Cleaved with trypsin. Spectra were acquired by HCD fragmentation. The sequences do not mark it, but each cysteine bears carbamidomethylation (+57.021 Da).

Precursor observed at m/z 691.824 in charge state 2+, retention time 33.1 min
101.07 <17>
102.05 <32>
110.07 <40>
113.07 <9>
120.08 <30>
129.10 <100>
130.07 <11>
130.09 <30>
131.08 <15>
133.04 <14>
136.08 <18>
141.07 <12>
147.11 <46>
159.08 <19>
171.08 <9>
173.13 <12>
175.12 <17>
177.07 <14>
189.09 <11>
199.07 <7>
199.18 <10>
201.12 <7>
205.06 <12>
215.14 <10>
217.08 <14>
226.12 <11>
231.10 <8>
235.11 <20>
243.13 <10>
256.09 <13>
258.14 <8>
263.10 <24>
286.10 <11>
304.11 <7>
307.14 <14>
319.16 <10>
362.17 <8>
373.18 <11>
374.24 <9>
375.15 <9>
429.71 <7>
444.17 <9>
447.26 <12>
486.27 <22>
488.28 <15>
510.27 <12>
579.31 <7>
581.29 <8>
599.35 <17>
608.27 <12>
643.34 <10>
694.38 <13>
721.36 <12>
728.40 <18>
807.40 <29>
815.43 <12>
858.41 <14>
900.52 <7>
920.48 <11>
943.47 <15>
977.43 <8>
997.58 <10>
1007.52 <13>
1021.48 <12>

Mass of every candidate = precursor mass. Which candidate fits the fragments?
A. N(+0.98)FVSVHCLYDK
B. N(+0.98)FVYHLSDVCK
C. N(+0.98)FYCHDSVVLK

Option B. The number of matched b and y ions is 4 for A, 10 for B and 2 for C.

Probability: 0.98
Explained peaks: immonium H = 110.07; immonium F = 120.08; y1-H2O = 129.10; y1-NH3 = 130.09; immonium C(cam) = 133.04; immonium Y = 136.08; y1 = 147.11; a2 = 235.11; b2 = 263.10; y2 = 307.14; b3 = 362.17; y7++ = 429.71; y5 = 608.27; y6 = 721.36; y7 = 858.41; b8 = 977.43; y8 = 1021.48